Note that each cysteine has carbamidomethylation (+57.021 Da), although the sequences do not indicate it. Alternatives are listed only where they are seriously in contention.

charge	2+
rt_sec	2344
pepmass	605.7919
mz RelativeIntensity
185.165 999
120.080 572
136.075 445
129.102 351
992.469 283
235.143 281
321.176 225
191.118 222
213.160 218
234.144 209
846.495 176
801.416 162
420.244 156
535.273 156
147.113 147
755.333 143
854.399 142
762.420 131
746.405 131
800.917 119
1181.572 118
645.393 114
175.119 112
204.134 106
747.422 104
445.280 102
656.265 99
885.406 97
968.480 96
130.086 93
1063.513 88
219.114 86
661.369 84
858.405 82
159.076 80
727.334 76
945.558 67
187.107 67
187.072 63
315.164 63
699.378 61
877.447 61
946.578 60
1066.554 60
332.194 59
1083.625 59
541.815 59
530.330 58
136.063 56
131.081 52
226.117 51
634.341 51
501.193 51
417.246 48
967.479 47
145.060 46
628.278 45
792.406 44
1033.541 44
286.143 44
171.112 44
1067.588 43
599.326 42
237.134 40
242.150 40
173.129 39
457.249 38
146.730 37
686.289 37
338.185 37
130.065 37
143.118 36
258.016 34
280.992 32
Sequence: FADDTMIIER
Reliability: secure
Could also be: none
Molecular formula: C52H83N13O18S
Calculated monoisotopic mass: 1209.5700 Da
Precursor mass error: -0.6 ppm
Bonds covered: 8 of 9
Measured neutral mass: 1209.569 Da
Labelled peaks:
175.119	y1
417.246	y3
530.330	y4
661.369	y5
762.420	y6
877.447	y7
992.469	y8
1063.513	y9
219.114	b2
191.118	a2
120.080	F immonium

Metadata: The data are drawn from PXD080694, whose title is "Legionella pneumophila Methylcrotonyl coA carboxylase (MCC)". Species in the dataset: Legionella pneumophila subsp. pneumophila and Legionella pneumophila subsp. pneumophila str. Philadelphia 1. Recorded for this sample: strain: Philadelphia 1 (ATCC 33152); extract: StrepXT affinity purification, SDS-PAGE gel band. The protease here was trypsin. Spectra were acquired on Orbitrap Exploris 240.